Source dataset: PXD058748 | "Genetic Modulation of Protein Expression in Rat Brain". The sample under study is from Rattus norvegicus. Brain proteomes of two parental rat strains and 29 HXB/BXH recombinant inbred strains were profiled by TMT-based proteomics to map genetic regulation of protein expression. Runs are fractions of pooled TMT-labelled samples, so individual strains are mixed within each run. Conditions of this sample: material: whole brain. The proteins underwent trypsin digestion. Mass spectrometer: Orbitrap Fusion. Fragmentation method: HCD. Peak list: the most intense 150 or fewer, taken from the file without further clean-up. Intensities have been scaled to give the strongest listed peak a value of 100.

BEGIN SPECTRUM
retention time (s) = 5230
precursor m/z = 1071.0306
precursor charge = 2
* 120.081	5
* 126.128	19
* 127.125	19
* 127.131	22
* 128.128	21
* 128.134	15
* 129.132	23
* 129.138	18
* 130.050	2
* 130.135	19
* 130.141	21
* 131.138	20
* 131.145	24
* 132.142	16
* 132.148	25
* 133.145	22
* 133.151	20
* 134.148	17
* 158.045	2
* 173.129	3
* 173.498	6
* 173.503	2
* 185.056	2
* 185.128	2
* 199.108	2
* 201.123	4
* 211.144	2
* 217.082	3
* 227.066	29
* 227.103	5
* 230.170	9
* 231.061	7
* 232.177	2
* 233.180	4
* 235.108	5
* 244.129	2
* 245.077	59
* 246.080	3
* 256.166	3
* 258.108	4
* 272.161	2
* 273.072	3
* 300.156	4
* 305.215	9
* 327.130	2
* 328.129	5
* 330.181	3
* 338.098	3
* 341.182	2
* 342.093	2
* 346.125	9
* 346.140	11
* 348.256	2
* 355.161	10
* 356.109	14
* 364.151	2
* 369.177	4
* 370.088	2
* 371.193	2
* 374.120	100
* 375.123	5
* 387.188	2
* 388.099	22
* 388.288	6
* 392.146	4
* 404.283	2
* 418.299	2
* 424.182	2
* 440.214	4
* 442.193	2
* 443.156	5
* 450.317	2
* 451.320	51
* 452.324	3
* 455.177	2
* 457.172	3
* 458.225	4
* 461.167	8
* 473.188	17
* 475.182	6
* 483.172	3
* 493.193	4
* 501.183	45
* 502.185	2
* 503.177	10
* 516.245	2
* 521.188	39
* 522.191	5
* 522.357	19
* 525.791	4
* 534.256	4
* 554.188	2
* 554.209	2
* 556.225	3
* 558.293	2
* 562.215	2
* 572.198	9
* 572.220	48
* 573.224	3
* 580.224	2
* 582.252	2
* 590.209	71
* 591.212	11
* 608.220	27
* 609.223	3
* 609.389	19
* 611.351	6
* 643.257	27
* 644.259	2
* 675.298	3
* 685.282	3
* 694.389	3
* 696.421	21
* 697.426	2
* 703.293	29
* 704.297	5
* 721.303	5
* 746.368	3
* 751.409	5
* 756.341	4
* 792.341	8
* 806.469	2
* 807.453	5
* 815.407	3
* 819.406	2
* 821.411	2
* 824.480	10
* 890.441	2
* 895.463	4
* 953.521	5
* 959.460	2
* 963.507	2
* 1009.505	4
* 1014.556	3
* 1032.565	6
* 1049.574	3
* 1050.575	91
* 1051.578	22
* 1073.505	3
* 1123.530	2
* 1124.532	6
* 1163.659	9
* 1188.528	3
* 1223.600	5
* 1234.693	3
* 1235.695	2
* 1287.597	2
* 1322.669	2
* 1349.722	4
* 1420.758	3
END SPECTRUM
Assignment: [+42.0106]-SDEFSLADALPEQSSAK[+304.2071] (0.99)
Mods: acetylation on the N-terminus and a TMTpro tag on K17; Formula: C86[13C]7H146N20[15N]2O35; Intensity explained: 74%; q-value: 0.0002
Labelled peaks: imm F = 120.081 | tag reporter = 126.128 | tag reporter = 127.125 | tag reporter = 127.131 | tag reporter = 128.128 | tag reporter = 128.134 | tag reporter = 129.132 | tag reporter = 129.138 | tag reporter = 130.135 | tag reporter = 130.141 | tag reporter = 131.138 | tag reporter = 131.145 | tag reporter = 132.142 | tag reporter = 132.148 | tag reporter = 133.145 | tag reporter = 133.151 | tag reporter = 134.148 | int. SL-28 = 173.129 | int. LA = 185.128 | int. PE-28 = 199.108 | int. SL = 201.123 | int. LP = 211.144 | a2 = 217.082 | b2-18 = 227.066 | int. PE = 227.103 | int. FS = 235.108 | b2 = 245.077 | b2 isotope = 246.080 | int. EQ = 258.108 | int. SLA = 272.161 | int. LAD = 300.156 | whole tag = 305.215 | a3 = 346.125 | int. EFS-18 = 346.140 | int. PEQ = 355.161 | b3-18 = 356.109 | int. EFS = 364.151 | int. LADA = 371.193 | b3 = 374.120 | b3 isotope = 375.123 | int. SLAD = 387.188 | int. DEF = 392.146 | int. PEQS = 442.193 | y1 = 451.320 | y1 isotope = 452.324 | a4 = 493.193 | b4-18 = 503.177 | b4 = 521.188 | b4 isotope = 522.191 | y2 = 522.357 | a5 = 580.224 | b5-18 = 590.209 | b5-18 isotope = 591.212 | b5 = 608.220 | b5 isotope = 609.223 | y3 = 609.389 | y4 = 696.421 | y4 isotope = 697.426 | b6-18 = 703.293 | b6-18 isotope = 704.297 | b6 = 721.303 | b7 = 792.341 | y5-18 = 806.469 | y5-17 = 807.453 | y5 = 824.480 | y6 = 953.521 | y7-18 = 1032.565 | y7 = 1050.575 | y7 isotope = 1051.578 | y8 = 1163.659 | y9 = 1234.693 | y9 isotope = 1235.695 | y10 = 1349.722 | y11 = 1420.758